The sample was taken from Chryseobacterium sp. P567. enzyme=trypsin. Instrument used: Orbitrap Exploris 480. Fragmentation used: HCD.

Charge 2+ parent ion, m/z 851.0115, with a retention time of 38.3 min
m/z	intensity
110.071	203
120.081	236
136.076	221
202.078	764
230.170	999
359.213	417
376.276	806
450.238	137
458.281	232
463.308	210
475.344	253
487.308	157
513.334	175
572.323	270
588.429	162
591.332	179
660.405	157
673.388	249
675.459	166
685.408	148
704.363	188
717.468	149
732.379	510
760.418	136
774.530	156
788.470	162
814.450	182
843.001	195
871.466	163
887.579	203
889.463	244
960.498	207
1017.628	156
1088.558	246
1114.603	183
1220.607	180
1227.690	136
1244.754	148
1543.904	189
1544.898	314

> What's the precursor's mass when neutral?
In daltons, 1700.008, from (m/z − 1.00728) × 2.

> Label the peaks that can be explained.
376.276 (y1); 475.344 (y2); 588.429 (y3); 717.468 (y4); 887.579 (y6); 359.213 (b1); 458.281 (b2); 572.323 (b3); 685.408 (b4); 814.450 (b5); 871.466 (b6); 230.170 (intact tag)

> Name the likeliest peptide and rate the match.
[TMT6plex]-EVNIEGIEIVK[TMT6plex] (99%)

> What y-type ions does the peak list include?
y1, y2, y3, y4 and y6.